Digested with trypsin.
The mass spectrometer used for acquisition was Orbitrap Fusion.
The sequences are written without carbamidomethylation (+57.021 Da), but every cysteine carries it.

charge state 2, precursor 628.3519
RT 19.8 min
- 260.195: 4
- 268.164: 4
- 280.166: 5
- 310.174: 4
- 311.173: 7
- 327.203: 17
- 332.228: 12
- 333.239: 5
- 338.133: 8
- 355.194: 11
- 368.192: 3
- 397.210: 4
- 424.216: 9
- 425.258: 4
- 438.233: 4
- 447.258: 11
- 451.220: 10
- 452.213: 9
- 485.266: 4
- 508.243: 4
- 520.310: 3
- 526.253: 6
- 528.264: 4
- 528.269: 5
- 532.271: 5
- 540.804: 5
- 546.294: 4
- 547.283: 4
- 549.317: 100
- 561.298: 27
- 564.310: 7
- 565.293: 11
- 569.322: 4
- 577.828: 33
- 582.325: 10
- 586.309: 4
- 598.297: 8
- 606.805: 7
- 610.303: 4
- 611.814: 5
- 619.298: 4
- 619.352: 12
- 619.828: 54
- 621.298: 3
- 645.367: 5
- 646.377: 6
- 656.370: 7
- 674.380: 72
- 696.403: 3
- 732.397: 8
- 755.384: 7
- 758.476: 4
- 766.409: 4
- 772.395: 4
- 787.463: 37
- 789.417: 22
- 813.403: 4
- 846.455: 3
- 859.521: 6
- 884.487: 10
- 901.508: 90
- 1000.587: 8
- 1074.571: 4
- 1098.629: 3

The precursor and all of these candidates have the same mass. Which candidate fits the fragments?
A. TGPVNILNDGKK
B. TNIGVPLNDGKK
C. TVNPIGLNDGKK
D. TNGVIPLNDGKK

A
The b and y ions that match come to 11 for A, 7 for B, 6 for C and 7 for D.

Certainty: 99%
Peak identities:
* 549.317 = y_10^2
* 901.508 = y_8
* 674.380 = y_6
* 787.463 = y_7
* 577.828 = y_11^2
* 561.298 = y_5
* 327.203 = a_4
* 332.228 = y_3
* 619.352 = precursor-H2O^2
* 447.258 = y_4
* 565.293 = b_6-NH3
* 355.194 = b_4
* 582.325 = b_6
* 884.487 = y_8-NH3
* 452.213 = b_5-NH3
* 1000.587 = y_9
* 656.370 = y_6-H2O
* 311.173 = int(PVN)
* 564.310 = b_6-H2O
* 540.804 = y_10-NH3^2
* 569.322 = y_11-NH3^2
* 546.294 = b_11-H2O^2
* 368.192 = int(GPVN)